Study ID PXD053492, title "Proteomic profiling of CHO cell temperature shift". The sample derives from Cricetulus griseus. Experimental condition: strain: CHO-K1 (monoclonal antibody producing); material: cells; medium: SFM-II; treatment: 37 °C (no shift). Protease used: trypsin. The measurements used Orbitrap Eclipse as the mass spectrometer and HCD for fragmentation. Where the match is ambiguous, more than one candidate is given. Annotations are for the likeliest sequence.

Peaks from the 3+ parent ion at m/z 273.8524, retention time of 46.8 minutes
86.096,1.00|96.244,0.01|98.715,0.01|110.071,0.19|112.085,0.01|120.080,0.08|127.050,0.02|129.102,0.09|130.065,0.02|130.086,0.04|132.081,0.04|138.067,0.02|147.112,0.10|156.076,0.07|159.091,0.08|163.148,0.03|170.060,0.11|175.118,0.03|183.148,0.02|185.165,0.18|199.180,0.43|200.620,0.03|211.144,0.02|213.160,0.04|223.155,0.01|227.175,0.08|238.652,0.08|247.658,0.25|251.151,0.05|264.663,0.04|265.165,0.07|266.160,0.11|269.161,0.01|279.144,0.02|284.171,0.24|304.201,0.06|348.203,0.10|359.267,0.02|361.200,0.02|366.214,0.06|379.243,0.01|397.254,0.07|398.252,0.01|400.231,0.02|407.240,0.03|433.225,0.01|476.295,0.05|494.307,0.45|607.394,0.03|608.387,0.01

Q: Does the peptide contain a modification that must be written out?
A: No modification to report.

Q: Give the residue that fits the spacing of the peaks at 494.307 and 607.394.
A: The gap comes to 113.087. The residue that fits is leucine or isoleucine (L/I), residue mass 113.084.

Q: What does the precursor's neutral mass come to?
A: Result 818.535 Da; calc: (m/z − 1.00728) × 3.

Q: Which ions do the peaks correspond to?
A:
147.112 → y1 +K
284.171 → y2 +H
397.254 → y3 +L
494.307 → y4 +P
247.658 → y4^2
607.394 → y5 +L
304.201 → y5^2
213.160 → b2 +VL
129.102 → y1-H2O
130.086 → y1-NH3
266.160 → y2-H2O
379.243 → y3-H2O
476.295 → y4-H2O
185.165 → a2
183.148 → int LP-CO
199.180 → int LL-CO
211.144 → int LP
223.155 → int LH-CO
227.175 → int LL
251.151 → int LH
348.203 → int PLH
86.096 → L/I immonium
110.071 → H immonium

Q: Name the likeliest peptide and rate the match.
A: VLLPLHK (0.99)

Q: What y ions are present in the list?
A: y1, y2, y3, y4 and y5.

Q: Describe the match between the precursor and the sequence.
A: The theoretical value, m/z 273.8532, yields a relative error of -3.0 ppm.